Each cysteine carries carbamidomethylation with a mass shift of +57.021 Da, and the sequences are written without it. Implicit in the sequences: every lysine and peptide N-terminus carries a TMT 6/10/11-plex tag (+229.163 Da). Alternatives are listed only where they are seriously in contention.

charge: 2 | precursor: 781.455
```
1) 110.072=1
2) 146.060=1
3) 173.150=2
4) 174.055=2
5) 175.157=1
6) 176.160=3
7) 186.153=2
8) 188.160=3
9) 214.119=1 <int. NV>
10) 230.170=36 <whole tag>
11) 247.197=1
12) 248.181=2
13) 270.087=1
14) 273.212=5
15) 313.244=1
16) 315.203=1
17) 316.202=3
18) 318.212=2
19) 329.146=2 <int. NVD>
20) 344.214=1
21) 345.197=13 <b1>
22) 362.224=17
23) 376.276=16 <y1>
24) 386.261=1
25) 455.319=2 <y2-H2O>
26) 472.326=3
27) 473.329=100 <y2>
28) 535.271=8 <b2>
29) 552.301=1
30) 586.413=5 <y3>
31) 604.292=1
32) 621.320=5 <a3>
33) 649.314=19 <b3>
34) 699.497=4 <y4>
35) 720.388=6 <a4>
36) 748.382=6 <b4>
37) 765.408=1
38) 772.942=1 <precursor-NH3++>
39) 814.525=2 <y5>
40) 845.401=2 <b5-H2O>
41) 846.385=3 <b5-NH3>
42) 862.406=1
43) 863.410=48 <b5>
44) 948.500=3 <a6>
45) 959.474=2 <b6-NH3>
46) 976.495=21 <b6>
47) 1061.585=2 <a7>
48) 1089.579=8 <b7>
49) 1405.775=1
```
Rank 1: DW[Trp->Kynurenin]NVDLIPK, 90%
Modified residues: oxidation to kynurenine on W2
Calculated mass: 1560.8917 Da
Backbone bonds with an ion: 8 of 8
Order taken from the database: none

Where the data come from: In terms of species, the sample is from Mus musculus. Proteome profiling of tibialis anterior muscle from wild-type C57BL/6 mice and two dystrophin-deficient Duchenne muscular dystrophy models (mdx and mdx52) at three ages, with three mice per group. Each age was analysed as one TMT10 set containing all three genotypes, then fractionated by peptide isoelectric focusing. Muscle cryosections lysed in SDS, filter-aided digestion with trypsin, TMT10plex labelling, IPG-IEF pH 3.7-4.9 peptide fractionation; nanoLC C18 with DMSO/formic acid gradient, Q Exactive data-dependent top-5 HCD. Sample conditions: strain: C57BL/6 background; material: tibialis anterior muscle; health: mixed: healthy and Duchenne muscular dystrophy models; time: 16 weeks of age; multiplexed genotypes: wild type, mdx, mdx52 (3 mice each); fraction: IEF fraction 25. Enzyme: trypsin. The measurements used Q Exactive as the mass spectrometer and HCD for fragmentation.